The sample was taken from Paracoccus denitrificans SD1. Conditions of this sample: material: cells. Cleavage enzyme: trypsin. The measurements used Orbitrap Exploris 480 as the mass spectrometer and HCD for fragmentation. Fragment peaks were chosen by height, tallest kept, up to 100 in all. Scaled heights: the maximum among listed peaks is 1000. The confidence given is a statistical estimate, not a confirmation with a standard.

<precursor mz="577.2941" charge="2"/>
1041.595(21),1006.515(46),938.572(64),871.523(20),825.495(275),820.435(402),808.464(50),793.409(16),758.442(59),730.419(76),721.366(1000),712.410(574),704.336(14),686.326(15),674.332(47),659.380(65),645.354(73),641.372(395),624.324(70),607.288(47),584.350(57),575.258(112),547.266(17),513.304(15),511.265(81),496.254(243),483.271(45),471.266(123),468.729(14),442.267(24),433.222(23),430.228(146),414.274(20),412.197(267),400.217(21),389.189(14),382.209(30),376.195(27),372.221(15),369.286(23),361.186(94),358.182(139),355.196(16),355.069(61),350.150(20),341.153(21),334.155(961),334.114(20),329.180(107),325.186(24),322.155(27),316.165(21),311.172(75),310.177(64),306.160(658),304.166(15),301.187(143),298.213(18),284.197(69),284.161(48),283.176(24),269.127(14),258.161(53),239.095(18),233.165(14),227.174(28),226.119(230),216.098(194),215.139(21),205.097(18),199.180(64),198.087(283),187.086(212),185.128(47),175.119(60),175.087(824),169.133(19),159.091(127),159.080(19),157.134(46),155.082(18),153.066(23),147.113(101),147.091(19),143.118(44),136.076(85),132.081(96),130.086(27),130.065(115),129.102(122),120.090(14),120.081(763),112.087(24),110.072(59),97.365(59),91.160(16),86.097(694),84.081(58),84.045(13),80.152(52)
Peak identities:
147.113: y(1) +K
310.177: y(2) +Y
496.254: y(3) +W
721.366: y(5) +PQ
361.186: y(5)(2+)
820.435: y(6) +V
1006.515: y(7) +W
334.155: b(2) +FW
433.222: b(3) +V
129.102: y(1)-18
130.086: y(1)-17
607.288: y(4)-17
704.336: y(5)-17
306.160: a(2)
325.186: VPQ internal
412.197: PQW internal
511.265: WVPQ internal
575.258: PQWY internal
84.045: imm. Q-17
84.081: imm. K-17
120.081: imm. F
136.076: imm. Y
159.091: imm. W
Match: FWVPQWYK
Chance of being right: 0.99
Mods: none
Chemical formula: C61H76N12O11
Monoisotopic mass: 1152.5757 Da
Cleavages seen: 6 of 7
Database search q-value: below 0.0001
Taxon: Paracoccus denitrificans
Further peaks fit a co-eluting peptide: LGLLLAEIGQK (2+, m/z 577.86): b(3) 284.197, y(6) 645.354, y(7) 758.442, y(8) 871.523